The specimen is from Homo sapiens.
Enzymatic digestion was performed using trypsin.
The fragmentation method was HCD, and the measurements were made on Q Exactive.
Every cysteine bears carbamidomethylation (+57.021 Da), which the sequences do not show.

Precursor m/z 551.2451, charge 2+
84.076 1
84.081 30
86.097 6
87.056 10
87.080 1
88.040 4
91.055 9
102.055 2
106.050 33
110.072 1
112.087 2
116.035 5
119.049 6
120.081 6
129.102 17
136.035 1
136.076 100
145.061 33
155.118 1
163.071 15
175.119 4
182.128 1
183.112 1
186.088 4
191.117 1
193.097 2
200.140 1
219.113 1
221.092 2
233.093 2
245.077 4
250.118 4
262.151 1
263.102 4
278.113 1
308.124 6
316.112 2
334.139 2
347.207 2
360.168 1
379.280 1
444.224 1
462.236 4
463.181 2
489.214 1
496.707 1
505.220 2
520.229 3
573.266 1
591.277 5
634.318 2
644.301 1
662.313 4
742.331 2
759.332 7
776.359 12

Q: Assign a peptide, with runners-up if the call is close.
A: KAFDEANYGS
Assignment confidence: 99%

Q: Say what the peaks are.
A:
84.081	K-NH3 immonium
87.056	N immonium
88.040	y_1-H2O
102.055	E immonium
106.050	y_1
120.081	F immonium
136.076	Y immonium
145.061	y_2-H2O
163.071	y_2
182.128	b_2-H2O
183.112	b_2-NH3
186.088	int(AN)
191.117	int(AF-CO)
193.097	int(YG-CO)
200.140	b_2
219.113	int(AF)
221.092	int(YG)
245.077	int(DE)
250.118	int(NY-CO)
263.102	int(FD)
278.113	int(NY)
308.124	y_3-H2O
316.112	int(DEA)
334.139	int(AFD)
347.207	b_3
444.224	b_4-H2O
462.236	b_4
463.181	int(AFDE)
573.266	b_5-H2O
591.277	b_5
634.318	a_6
644.301	b_6-H2O
662.313	b_6
759.332	b_7-NH3
776.359	b_7

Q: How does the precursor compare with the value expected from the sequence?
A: m/z calculated: 551.2460. Resulting error: -1.6 ppm.